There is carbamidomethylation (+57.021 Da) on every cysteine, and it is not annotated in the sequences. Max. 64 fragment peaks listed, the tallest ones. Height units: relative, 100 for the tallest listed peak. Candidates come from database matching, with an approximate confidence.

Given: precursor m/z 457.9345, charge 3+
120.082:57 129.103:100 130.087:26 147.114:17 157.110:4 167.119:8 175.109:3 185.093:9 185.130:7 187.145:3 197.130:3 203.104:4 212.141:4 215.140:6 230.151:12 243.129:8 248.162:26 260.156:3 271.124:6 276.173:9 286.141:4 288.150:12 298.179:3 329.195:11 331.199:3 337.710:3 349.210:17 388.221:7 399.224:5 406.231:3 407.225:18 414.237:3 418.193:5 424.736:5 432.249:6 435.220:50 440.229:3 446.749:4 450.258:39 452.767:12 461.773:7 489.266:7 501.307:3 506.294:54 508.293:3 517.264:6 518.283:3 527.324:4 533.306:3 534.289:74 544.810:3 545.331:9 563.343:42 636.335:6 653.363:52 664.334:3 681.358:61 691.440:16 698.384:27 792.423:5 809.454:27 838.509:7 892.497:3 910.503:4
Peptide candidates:
1. RMFVFKITTTK (confident, 99%)
PTMs: none
Elemental formula: C64H106N16O15S
Error: +5.3 ppm
Share of listed intensity explained: 85%
Order not shown by the fragments: R1-M2
Interpreted peaks: 120.082 -> Imm-F, 129.103 -> y1-18, 130.087 -> y1-17, 147.114 -> y1, 175.109 -> y3^2+, 185.093 -> internal-TT-18, 187.145 -> internal-IT-28, 197.130 -> internal-IT-18, 203.104 -> internal-TT, 215.140 -> internal-IT, 230.151 -> y2-18, 248.162 -> y2, 260.156 -> a2, 271.124 -> b2-17, 276.173 -> internal-FK, 288.150 -> b2, 331.199 -> y3-18, 337.710 -> y6-17^2+, 349.210 -> y3, 407.225 -> a3, 418.193 -> b3-17, 432.249 -> y4-18, 435.220 -> b3, 450.258 -> y4, 452.767 -> b7-18^2+, 461.773 -> b7^2+, 506.294 -> a4, 517.264 -> b4-17, 534.289 -> b4, 545.331 -> y5-18, 563.343 -> y5, 653.363 -> a5, 664.334 -> b5-17, 681.358 -> b5, 691.440 -> y6, 792.423 -> b6-17, 809.454 -> b6, 838.509 -> y7

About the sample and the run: Origin (species): Homo sapiens. Digestion: trypsin. Tandem mass spectra were obtained by HCD.